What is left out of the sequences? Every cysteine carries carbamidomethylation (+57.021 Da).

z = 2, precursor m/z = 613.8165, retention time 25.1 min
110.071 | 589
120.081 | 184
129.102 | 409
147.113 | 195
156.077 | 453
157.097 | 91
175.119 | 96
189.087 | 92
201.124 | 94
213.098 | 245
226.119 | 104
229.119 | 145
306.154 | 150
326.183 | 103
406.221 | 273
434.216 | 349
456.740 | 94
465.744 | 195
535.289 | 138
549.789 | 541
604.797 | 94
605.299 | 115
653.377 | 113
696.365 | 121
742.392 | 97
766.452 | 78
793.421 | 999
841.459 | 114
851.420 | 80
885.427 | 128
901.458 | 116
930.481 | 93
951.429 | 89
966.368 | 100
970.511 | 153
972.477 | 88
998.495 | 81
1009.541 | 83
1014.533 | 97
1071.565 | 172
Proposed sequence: GAPAHPGLAELGH - very high, 99%
Formula: C54H83N17O16
Calculated mass: 1225.6204 Da
Bond coverage: 8 of 12
Observed mass: 1225.618 Da
Annotated peaks:
  110.07 imm H
  156.08 y1
  213.10 y2
  226.12 b3
  306.15 int(PAH)
  326.18 y3
  406.22 a5
  434.22 b5
  456.74 y9-H2O²⁺
  465.74 y9²⁺
  549.79 y11²⁺
  605.30 parent-NH3²⁺
  696.37 y7
  793.42 y8
  901.46 b10
  930.48 y9
  1014.53 b11
  1071.57 b12

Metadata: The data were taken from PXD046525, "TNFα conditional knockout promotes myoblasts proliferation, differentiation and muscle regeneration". The sample under study is from Mus musculus. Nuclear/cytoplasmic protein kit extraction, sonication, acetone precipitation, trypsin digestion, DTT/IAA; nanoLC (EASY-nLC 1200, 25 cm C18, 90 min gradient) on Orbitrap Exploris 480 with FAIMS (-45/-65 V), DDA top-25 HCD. Sample conditions: material: primary myoblasts; genotype: floxed control (Tnf flox); time: 2 days differentiation; extract: nuclear protein fraction. The proteins underwent trypsin digestion. Instrument: Orbitrap Exploris 480; fragmentation: HCD.